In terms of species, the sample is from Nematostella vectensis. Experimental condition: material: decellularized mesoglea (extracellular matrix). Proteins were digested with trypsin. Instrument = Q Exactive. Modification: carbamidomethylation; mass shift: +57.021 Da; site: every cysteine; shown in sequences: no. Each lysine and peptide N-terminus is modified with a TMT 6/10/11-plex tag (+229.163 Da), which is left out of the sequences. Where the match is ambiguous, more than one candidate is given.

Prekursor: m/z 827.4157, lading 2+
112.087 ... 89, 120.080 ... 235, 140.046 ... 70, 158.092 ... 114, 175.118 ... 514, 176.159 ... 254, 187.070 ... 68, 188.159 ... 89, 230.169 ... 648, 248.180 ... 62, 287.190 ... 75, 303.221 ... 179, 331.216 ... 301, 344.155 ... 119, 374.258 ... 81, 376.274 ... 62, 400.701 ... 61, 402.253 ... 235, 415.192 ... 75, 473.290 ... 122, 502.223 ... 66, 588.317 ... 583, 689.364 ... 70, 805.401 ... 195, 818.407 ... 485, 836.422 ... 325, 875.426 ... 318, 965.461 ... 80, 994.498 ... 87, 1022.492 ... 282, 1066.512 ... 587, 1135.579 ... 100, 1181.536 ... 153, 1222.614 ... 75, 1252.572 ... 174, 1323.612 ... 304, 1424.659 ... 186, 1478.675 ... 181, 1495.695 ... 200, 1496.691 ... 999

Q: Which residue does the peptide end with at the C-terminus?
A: R, that is, arginine.

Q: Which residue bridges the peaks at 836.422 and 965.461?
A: The gap amounts to 129.039; the matching residue is glutamate (E) at residue mass 129.043.

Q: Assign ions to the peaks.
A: 175.12 y1; 836.42 y8; 965.46 y9; 1066.51 y10; 1181.54 y11; 1252.57 y12; 1323.61 y13; 331.22 b1; 402.25 b2; 473.29 b3; 588.32 b4; 689.36 b5; 818.41 b6; 875.43 b7; 1022.49 b8; 1135.58 b9; 1222.61 b10; 158.09 y1-NH3; 344.16 y3-NH3; 415.19 y4-NH3; 502.22 y5-NH3; 303.22 a1; 374.26 a2; 994.50 a8; 187.07 internal AD; 112.09 immonium R-NH3; 120.08 immonium F; 230.17 cleaved tag

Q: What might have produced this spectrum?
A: TAADTEGFLSAGER (0.99)

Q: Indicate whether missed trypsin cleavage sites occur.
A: There are none.

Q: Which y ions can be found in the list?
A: y1, y8, y9, y10, y11, y12 and y13.